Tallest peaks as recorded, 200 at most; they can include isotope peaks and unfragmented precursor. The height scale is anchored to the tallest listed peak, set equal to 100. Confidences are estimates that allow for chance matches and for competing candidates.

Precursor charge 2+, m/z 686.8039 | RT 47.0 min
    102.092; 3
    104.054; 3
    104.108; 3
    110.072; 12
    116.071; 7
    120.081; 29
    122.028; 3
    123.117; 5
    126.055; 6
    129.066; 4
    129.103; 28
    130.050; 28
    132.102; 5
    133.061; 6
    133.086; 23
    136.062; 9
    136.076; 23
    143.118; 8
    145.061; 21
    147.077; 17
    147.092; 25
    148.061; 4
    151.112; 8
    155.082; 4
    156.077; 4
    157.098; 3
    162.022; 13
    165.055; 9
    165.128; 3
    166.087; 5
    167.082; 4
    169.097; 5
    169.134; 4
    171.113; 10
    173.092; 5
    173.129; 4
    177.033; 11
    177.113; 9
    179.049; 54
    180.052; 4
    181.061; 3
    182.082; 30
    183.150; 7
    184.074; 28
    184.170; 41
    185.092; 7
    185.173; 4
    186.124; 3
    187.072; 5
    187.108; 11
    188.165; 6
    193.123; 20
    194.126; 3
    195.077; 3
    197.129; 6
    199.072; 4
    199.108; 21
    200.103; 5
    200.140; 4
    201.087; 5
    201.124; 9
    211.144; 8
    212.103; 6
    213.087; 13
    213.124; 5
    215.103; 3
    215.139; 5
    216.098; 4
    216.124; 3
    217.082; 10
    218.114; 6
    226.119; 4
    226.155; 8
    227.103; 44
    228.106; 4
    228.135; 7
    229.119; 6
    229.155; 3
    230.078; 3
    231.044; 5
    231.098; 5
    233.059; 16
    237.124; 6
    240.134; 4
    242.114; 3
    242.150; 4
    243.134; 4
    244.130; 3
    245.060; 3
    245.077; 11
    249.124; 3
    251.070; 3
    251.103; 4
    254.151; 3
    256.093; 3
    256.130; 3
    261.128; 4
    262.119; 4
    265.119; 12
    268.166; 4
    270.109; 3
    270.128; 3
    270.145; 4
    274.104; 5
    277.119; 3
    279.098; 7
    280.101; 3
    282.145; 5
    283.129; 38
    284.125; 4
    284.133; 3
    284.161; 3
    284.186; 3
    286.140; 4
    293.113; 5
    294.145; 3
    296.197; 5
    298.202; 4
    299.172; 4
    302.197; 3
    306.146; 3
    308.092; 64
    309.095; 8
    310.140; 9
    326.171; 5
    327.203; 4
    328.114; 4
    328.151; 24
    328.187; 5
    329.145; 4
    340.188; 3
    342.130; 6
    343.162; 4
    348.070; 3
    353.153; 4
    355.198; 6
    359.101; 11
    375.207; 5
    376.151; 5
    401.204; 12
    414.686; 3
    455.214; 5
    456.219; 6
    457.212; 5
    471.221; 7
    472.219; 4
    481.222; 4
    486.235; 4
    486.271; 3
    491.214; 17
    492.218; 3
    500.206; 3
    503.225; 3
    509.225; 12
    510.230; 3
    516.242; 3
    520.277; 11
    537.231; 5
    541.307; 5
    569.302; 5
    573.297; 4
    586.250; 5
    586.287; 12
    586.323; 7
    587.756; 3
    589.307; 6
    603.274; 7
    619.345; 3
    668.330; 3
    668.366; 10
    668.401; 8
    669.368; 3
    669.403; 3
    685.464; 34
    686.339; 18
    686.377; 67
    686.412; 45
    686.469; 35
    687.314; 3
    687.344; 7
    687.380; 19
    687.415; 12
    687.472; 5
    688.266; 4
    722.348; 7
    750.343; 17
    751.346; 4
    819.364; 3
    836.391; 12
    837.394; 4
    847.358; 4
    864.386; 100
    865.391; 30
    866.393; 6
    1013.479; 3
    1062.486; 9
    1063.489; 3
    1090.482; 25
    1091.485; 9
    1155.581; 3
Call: (+42.01)-STRESFNPETY (0.98)
PTMs: acetylation on the N-terminus | Precursor error: -0.7 ppm | Cleavages seen: 9 of 10 | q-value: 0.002 | Source protein: Selenide, water dikinase 1 (Sephs1, Q8BH69) | Measured neutral mass: 1371.593 Da
Explained peaks:
| m/z | ion |
|---|---|
| 120.081 | imm. F |
| 130.050 | b1 |
| 136.076 | imm. Y |
| 182.082 | y1 |
| 213.087 | b2-H2O |
| 231.098 | b2 |
| 265.119 | y2-H2O |
| 283.129 | y2 |
| 284.133 | y2 isotope |
| 310.140 | internal PET-H2O |
| 328.151 | internal PET |
| 481.222 | b8²⁺ |
| 491.214 | y4-H2O |
| 492.218 | y4-H2O isotope |
| 509.225 | y4 |
| 510.230 | y4 isotope |
| 516.242 | b4 |
| 537.231 | b9-NH3²⁺ |
| 586.250 | b5-NH3 |
| 587.756 | b10-NH3²⁺ |
| 603.274 | b5 |
| 722.348 | a6 |
| 750.343 | b6 |
| 751.346 | b6 isotope |
| 836.391 | a7 |
| 837.394 | a7 isotope |
| 847.358 | b7-NH3 |
| 864.386 | b7 |
| 865.391 | b7 isotope |
| 866.393 | b7 2nd isotope |
| 1062.486 | a9 |
| 1063.489 | a9 isotope |
| 1090.482 | b9 |
| 1091.485 | b9 isotope |

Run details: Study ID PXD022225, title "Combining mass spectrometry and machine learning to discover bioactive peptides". Taxonomy: Mus musculus. Prep note: protease digestion skipped. Fragmentation used: HCD.